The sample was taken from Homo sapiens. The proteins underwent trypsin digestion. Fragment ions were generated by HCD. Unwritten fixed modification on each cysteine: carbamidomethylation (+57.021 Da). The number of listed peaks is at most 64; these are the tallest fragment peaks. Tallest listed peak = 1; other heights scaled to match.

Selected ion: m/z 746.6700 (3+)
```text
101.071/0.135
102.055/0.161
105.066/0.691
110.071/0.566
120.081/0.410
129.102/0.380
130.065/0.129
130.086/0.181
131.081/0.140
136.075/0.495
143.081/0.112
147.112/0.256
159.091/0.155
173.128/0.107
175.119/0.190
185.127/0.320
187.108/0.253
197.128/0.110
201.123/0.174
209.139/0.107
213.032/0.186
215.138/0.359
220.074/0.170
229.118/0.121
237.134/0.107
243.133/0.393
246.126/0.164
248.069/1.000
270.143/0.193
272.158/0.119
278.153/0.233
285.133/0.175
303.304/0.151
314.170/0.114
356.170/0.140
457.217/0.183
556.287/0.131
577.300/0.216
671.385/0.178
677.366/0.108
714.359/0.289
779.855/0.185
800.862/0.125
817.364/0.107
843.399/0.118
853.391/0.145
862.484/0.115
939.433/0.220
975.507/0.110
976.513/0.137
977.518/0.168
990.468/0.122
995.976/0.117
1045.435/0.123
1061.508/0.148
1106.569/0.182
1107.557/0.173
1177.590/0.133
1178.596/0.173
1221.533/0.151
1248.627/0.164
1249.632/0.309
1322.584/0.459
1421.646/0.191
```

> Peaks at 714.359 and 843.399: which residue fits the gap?
Subtraction gives 129.040, which matches the residue mass of glutamate (E) (129.043).

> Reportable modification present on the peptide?
Modifications to report: none.

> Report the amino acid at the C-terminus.
K, lysine.

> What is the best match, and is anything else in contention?
- SCITAFHVTCAFEHGLEMK (90%)

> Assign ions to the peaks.
102.055 [imm E]; 110.071 [imm H]; 120.081 [imm F]; 129.102 [y(1)-H2O]; 130.086 [y(1)-NH3]; 147.112 [y(1)]; 220.074 [a(2)]; 248.069 [b(2)]; 278.153 [y(2)]; 356.170 [internal AFH]; 457.217 [internal TAFH]; 577.300 [y(5)]; 714.359 [y(6)]; 779.855 [y(13)^2]; 817.364 [b(7)]; 843.399 [y(7)]; 853.391 [y(14)^2]; 939.433 [y(16)^2]; 990.468 [y(8)]; 995.976 [y(17)^2]; 1061.508 [y(9)]; 1221.533 [y(10)]; 1322.584 [y(11)]; 1421.646 [y(12)]

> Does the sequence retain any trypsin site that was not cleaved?
No, none.

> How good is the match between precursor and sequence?
Theoretical m/z = 746.6762, thus error = -8.3 ppm.